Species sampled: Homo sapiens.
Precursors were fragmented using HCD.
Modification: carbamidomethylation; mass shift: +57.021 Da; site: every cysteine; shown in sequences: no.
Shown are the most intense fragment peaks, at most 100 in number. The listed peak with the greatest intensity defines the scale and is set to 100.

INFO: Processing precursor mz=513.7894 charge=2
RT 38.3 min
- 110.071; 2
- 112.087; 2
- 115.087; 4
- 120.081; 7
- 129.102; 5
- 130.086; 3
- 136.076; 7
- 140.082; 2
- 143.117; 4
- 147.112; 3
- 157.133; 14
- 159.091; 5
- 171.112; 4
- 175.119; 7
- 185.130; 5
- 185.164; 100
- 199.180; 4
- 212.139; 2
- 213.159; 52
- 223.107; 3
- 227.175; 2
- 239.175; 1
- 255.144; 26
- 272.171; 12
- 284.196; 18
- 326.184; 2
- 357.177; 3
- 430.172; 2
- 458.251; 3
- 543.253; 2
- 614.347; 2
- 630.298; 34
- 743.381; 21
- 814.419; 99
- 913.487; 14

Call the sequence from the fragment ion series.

Neutral mass 1025.564 Da (precursor m/z 513.7894, 2+).

For the y series, read from the C-terminus and start from water plus a proton (19.018):
y1 175.119: +156.101 = R
y2 272.171: +97.052 = P
y3 458.251: +186.080 = W
y5 630.298: +172.047 = perhaps D + G (order unknown)
y6 743.381: +113.083 = L/I
y7 814.419: +71.038 = A
y8 913.487: +99.068 = V
Interval from the last y ion to the full peptide (MH+): 113.08 = L/I

b series, N-terminal end first, starting from the mass of a proton (1.007):
b2 213.159: +212.152 = perhaps L/I + V (order unknown)
b3 284.196: +71.037 = A

Putting the steps together: LVAL{172.047}WPR. This is not a full sequence. Leu and Ile weigh the same, so both are written L.

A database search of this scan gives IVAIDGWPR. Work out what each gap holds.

DG accounts for the 172.047 gap (calc. 172.048).
Its calculated mass is 1025.566 Da, and the precursor gives 1025.564.

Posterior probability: 99%
Peak labels: y1 = 175.12, y2 = 272.17, y3 = 458.25, y5 = 630.30, y6 = 743.38, y7 = 814.42, y8 = 913.49, b2 = 213.16, b3 = 284.20, y2-17 = 255.14, a2 = 185.16, int VA-28 = 143.12, int AI-28 = 157.13, int VA = 171.11, int AI = 185.13, int AIDG = 357.18, immonium R-17 = 112.09, immonium W = 159.09